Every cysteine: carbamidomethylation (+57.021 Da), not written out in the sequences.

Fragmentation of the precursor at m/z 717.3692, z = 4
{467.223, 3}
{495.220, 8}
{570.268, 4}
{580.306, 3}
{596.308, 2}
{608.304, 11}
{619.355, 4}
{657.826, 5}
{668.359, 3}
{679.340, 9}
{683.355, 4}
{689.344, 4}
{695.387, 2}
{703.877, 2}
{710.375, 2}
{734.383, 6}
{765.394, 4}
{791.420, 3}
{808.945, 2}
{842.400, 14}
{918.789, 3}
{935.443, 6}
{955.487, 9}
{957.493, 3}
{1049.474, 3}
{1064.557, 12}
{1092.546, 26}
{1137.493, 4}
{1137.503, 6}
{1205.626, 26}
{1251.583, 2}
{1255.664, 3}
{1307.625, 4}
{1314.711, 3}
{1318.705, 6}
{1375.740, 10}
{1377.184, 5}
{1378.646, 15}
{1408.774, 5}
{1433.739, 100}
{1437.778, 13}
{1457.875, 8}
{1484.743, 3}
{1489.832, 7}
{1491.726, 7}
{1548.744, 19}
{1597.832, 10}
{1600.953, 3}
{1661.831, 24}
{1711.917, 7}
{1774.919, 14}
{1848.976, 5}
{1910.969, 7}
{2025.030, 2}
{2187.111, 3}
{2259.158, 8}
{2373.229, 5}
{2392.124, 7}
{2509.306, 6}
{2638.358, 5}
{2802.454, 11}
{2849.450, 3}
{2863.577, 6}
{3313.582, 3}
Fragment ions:
570.268,y4
683.355,y5 +L
935.443,y7 +HD
1137.503,y9 +SD
1378.646,y12 +AGI
1491.726,y13 +I
1548.744,y14 +G
1661.831,y15 +L
1774.919,y16 +L
2259.158,y20
791.420,y21+++ +I
2509.306,y22 +H
2638.358,y23 +E
1377.184,y24++ +D
495.220,b4
608.304,b5 +I
679.340,b6 +A
842.400,b7 +Y
955.487,b8 +L
1092.546,b9 +H
1205.626,b10 +L
1318.705,b11 +L
1375.740,b12 +G
808.945,b15++ +IAG
619.355,y5-CH4SO
734.383,y6-CH4SO
1484.743,y14-CH4SO
1597.832,y15-CH4SO
467.223,a4
580.306,a5
1064.557,a9
1433.739,parent++
Sequence: LDEHIAYLHLLGIAGISDHDLM[Oxidation]FTR (confidence 99%)
Theoretical neutral mass: 2865.4483 Da
Matched intensity: 73%
Neutral mass: 2865.448 Da
Order taken from the database: A14-G15, S17-D18, H19-D20, M22-R25

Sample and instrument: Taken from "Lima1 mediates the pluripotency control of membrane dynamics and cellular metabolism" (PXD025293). Sample from Mus musculus. Recorded for this sample: treatment: proximity-dependent biotinylation of Lima1 interactors; extract: anti-biotin antibody enrichment of biotinylated peptides. The proteins underwent trypsin digestion. Note that the instrument was timsTOF Pro. Multiply charged fragments may be listed at their singly charged m/z, since the data were charge-deconvoluted.